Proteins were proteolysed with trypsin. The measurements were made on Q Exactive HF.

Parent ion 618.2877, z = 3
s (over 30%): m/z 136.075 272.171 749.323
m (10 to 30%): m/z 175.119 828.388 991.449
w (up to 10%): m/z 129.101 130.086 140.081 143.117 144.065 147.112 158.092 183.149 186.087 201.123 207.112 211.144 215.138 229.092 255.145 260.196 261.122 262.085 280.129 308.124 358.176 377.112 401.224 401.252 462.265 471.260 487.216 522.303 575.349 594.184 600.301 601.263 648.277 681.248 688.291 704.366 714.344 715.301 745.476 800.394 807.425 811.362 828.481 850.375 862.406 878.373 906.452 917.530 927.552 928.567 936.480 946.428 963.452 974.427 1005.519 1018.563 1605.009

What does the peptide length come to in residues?
15 amino acid residues.

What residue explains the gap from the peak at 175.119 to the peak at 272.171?
Here the gap is 97.052, a match for proline (P) with its residue mass of 97.053.

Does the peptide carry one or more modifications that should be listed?
Yes, this peptide has carbamidomethylation on C11.

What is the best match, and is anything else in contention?
  LPPYENNYITC(cam)TDPR	99%

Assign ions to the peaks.
136.075,imm Y
158.092,y1-NH3
175.119,y1
183.149,a2
211.144,b2
215.138,int IT
229.092,int NN
255.145,y2-NH3
261.122,int PY
262.085,int TC(cam)
272.171,y2
358.176,int PPY
377.112,int C(cam)TD
471.260,b4
487.216,int PPYE
600.301,b5
601.263,int PPYEN
648.277,y5
714.344,b6
715.301,int PPYENN
749.323,y6
800.394,a7
811.362,b7-NH3
828.388,b7
862.406,y7
963.452,a8
974.427,b8-NH3
991.449,b8
Further peaks fit a co-eluting peptide: NSIGENAYVSDEIVTSR/3 at m/z 618.63, with y4 462.265, y5 575.349, y8 906.452, y9 1005.519